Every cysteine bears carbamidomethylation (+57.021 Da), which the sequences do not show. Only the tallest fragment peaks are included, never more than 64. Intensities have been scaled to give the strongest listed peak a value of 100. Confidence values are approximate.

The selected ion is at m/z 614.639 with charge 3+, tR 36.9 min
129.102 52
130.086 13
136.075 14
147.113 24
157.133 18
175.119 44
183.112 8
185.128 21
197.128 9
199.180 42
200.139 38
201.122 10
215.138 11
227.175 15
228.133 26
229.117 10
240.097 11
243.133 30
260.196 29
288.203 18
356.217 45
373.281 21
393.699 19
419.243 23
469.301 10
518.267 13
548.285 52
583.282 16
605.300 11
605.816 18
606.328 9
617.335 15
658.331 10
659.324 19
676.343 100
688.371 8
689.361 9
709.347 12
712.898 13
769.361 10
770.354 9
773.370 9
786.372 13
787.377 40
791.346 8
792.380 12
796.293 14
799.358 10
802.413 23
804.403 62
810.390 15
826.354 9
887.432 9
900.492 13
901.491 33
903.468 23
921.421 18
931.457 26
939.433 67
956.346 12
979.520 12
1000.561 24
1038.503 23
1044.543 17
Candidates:
  IIQHCGTEVQQEMLR (99%)
Chemical formula: C76H128N24O25S2 | Precursor neutral mass: 1840.895 Da
Identified fragments:
ion	m/z
y(5)	676.343
b(8)	939.433
y(6)	804.403
y(4)	548.285
y(1)	175.119
a(2)	199.180
y(6)-NH3	787.377
int. VQ-CO	200.139
int. VQ	228.133
y(3)	419.243
y(7)	903.468
b(9)	1038.503
y(6)-H2O++	393.699
b(8)-H2O	921.421
y(2)	288.203
b(2)	227.175
b(7)	810.390
b(7)-H2O	792.380
b(6)	709.347
y(5)-H2O	658.331
y(13)-H2O++	799.358
int. EV-CO	201.122
int. EV	229.117
Further peaks fit a co-eluting peptide: AIIENAVQTGGR [z=2] - b(2) 185.128, y(5) 518.267, y(6) 617.335, y(7) 688.371, y(8) 802.413, y(9) 931.457, y(10) 1044.543

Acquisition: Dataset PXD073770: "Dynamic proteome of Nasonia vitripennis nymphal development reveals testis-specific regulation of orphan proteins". Species: Nasonia vitripennis. enzyme=trypsin. Spectra from Q Exactive HF.